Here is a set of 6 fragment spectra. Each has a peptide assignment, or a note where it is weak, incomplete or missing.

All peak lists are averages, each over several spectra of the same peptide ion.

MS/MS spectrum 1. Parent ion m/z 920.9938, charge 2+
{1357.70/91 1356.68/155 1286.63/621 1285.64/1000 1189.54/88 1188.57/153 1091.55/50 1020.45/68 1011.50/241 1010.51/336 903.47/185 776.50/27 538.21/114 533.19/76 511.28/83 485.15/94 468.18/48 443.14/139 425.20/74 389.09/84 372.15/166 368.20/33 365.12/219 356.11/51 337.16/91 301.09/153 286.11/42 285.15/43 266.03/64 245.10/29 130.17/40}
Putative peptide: AIATQAPPAVPQYLSGEK
Probability: 90%
Not ruled out: -
Molecular formula: C83H133N21O26 | Share of listed intensity explained: 60%
Interpreted peaks:
mz,ion
533.19,y5
1020.45,y9
1091.55,y10
1188.57,y11
1285.64,y12
1356.68,y13
485.15,b5
130.17,y1-NH3
468.18,b5-NH3
538.21,b6-H2O
903.47,b10-NH3
1189.54,y11 isotope
1286.63,y12 isotope
1357.70,y13 isotope

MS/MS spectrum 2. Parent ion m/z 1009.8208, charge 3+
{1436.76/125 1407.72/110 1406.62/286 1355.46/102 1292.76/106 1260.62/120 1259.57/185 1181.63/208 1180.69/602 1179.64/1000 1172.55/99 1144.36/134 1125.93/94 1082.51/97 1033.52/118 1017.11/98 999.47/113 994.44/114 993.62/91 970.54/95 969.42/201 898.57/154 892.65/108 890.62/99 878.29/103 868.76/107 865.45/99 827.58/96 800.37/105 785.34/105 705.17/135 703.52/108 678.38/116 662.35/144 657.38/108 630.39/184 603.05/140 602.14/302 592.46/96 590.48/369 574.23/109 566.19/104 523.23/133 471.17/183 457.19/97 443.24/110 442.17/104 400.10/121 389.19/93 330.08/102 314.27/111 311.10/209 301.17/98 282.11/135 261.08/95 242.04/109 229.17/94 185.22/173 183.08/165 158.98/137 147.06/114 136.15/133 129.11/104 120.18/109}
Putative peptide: AVYHMPTTEN(deam)DM(ox)PSGSIPLALQSLFYK
Probability: 99%
Not ruled out: -
Molecular formula: C136H207N31O43S2 | Share of listed intensity explained: 49%
Interpreted peaks:
mz,ion
147.06,y1
457.19,y3
229.17,y3++
657.38,y5
785.34,y6
898.57,y7
969.42,y8
1082.51,y9
1179.64,y10
590.48,y10++
1292.76,y11
1436.76,y13
999.47,y18++
471.17,b4
602.14,b5
800.37,b7
868.76,b16++
129.11,y1-H2O
443.24,a4
574.23,a5
120.18,imm. F
136.15,imm. Y
603.05,b5 isotope
970.54,y8 isotope
1180.69,y10 isotope

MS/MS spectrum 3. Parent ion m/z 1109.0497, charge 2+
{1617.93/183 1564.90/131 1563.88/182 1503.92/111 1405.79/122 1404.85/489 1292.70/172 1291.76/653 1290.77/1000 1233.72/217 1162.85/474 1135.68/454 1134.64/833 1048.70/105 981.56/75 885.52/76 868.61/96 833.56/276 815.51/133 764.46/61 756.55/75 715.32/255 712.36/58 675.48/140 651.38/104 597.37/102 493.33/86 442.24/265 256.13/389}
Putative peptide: DSAYYDVLGVSVDASSAEIKK
Probability: 90%
Not ruled out: -
Molecular formula: C97H153N23O36 | Share of listed intensity explained: 62%
Interpreted peaks:
mz,ion
675.48,y6
833.56,y8
1134.64,y11
1233.72,y12
1290.77,y13
1617.93,y16
715.32,b6
815.51,y8-H2O
256.13,b3-H2O
1135.68,y11 isotope
1291.76,y13 isotope

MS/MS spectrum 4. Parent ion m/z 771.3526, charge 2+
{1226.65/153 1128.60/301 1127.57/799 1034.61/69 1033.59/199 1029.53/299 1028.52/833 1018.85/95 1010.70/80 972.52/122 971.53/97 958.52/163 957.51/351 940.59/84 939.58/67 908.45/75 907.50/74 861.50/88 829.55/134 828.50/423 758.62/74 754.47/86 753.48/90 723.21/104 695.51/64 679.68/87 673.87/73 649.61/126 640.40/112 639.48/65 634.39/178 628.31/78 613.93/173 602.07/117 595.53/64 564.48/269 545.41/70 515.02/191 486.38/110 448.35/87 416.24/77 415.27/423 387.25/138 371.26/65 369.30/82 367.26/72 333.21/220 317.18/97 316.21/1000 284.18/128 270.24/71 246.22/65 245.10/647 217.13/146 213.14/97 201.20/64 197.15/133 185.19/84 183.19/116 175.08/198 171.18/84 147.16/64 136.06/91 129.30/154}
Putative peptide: DEAVVAEGHWDSAR
Probability: 99%
Not ruled out: -
Molecular formula: C65H96N20O24 | Share of listed intensity explained: 70%
Interpreted peaks:
mz,ion
175.08,y1
246.22,y2
333.21,y3
448.35,y4
634.39,y5
828.50,y7
957.51,y8
1028.52,y9
515.02,y9++
1127.57,y10
564.48,y10++
1226.65,y11
613.93,y11++
649.61,y12++
245.10,b2
316.21,b3
415.27,b4
908.45,b9
939.58,y8-H2O
217.13,a2
387.25,a4
486.38,a5
753.48,b8-H2O or y6-H2O
416.24,b4 isotope
829.55,y7 isotope
958.52,y8 isotope
1029.53,y9 isotope
1128.60,y10 isotope

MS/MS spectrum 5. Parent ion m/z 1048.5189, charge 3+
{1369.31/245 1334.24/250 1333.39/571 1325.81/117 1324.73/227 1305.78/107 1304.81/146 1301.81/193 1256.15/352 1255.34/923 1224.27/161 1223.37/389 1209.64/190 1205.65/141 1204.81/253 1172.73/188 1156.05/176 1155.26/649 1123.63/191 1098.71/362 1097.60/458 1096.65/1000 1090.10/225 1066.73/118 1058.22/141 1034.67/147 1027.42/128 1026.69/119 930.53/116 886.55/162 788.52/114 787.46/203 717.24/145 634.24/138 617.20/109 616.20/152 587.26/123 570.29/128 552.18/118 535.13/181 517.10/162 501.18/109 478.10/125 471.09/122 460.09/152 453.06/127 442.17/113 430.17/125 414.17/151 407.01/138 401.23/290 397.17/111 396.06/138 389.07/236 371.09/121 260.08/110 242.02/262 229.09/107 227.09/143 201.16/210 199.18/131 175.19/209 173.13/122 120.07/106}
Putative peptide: DGSM(ox)AGVTVLQ(deam)QMAM(ox)EHDIPIVSIADLIR
Probability: 55%
Not ruled out: DGSM(ox)AGVTVLQQ(deam)MAM(ox)EHDIPIVSIADLIR, probability 25%; DGSM(ox)AGVTVLQQ(deam)M(ox)AMEHDIPIVSIADLIR, probability 20%
Interpreted peaks, assuming the first:
mz,ion
175.19,y1
401.23,y3
201.16,y3++
587.26,y5
787.46,y7
886.55,y8
1096.65,y10
1209.64,y11
1324.73,y12
1034.67,y18++
1155.26,y20++
1255.34,y22++
1333.39,y24++
1369.31,y25++
173.13,b2
260.08,b3
407.01,b4
478.10,b5
535.13,b6
634.24,b7
570.29,y5-NH3
242.02,b3-H2O
389.07,b4-H2O
460.09,b5-H2O
517.10,b6-H2O
616.20,b7-H2O
717.24,b8-H2O
788.52,y7 isotope
1097.60,y10 isotope
1325.81,y12 isotope

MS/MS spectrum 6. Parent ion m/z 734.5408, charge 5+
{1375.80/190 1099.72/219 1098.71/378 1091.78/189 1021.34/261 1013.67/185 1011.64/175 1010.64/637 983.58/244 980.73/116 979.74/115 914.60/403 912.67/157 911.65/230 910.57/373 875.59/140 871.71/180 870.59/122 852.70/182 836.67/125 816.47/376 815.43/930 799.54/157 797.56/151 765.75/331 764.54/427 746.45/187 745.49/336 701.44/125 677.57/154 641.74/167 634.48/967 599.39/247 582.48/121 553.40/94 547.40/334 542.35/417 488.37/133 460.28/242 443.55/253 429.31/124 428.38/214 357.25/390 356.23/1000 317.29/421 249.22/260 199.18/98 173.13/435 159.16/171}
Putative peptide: AFHWGTDVSIENMHQGFTHVFESTFESTEGIK
Probability: 90%
Not ruled out: -
Molecular formula: C165H234N42O52S | Share of listed intensity explained: 53%
Interpreted peaks:
mz,ion
317.29,y3
547.40,y5
634.48,y6
910.57,y8
1011.64,y9
852.70,y22+++
356.23,b3
542.35,b4
599.39,b5
815.43,b7
914.60,b8
979.74,b17++
428.38,y4-H2O
1013.67,y18-H2O++
983.58,b9-H2O
1098.71,y10 or b19++
159.16,imm. W
816.47,b7 isotope
911.65,y8 isotope

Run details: Taxon: Zea mays. Fragmented using HCD. Expect fragment mass errors of up to 0.5 m/z.